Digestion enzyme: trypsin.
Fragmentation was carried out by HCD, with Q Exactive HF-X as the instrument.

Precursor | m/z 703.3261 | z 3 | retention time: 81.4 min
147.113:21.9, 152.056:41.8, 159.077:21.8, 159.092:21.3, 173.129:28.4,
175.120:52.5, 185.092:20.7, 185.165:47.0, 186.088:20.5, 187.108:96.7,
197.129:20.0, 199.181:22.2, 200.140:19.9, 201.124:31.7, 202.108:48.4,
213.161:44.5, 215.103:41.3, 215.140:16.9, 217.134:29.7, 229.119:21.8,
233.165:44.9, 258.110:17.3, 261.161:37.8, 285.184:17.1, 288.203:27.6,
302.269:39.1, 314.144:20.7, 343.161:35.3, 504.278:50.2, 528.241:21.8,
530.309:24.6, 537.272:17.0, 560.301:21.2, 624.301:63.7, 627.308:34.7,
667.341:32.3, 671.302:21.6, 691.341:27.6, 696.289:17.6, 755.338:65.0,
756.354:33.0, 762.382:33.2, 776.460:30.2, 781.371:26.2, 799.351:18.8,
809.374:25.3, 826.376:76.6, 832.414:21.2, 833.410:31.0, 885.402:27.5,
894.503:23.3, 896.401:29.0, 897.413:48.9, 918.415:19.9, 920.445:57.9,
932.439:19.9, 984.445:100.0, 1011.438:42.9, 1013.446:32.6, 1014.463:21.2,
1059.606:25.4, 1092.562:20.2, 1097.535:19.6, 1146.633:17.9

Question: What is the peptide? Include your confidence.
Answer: VLEPFFNSYDDNYSELR (99%)

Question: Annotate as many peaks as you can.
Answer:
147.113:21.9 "?", 152.056:41.8 "?", 159.077:21.8 "?", 159.092:21.3 "?", 173.129:28.4 "?",
175.120:52.5 "y1", 185.092:20.7 "?", 185.165:47.0 "a2", 186.088:20.5 "?", 187.108:96.7 "?",
197.129:20.0 "?", 199.181:22.2 "?", 200.140:19.9 "?", 201.124:31.7 "?", 202.108:48.4 "?",
213.161:44.5 "b2", 215.103:41.3 "?", 215.140:16.9 "?", 217.134:29.7 "?", 229.119:21.8 "?",
233.165:44.9 "?", 258.110:17.3 "?", 261.161:37.8 "?", 285.184:17.1 "?", 288.203:27.6 "y2",
302.269:39.1 "?", 314.144:20.7 "?", 343.161:35.3 "?", 504.278:50.2 "y4", 528.241:21.8 "?",
530.309:24.6 "?", 537.272:17.0 "?", 560.301:21.2 "?", 624.301:63.7 "?", 627.308:34.7 "?",
667.341:32.3 "y5", 671.302:21.6 "?", 691.341:27.6 "?", 696.289:17.6 "?", 755.338:65.0 "?",
756.354:33.0 "?", 762.382:33.2 "?", 776.460:30.2 "?", 781.371:26.2 "?", 799.351:18.8 "?",
809.374:25.3 "?", 826.376:76.6 "?", 832.414:21.2 "?", 833.410:31.0 "?", 885.402:27.5 "?",
894.503:23.3 "?", 896.401:29.0 "y7", 897.413:48.9 "?", 918.415:19.9 "?", 920.445:57.9 "?",
932.439:19.9 "?", 984.445:100.0 "?", 1011.438:42.9 "y8", 1013.446:32.6 "?", 1014.463:21.2 "?",
1059.606:25.4 "?", 1092.562:20.2 "?", 1097.535:19.6 "b9", 1146.633:17.9 "?"

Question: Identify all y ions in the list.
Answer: y1, y2, y4, y5, y7 and y8.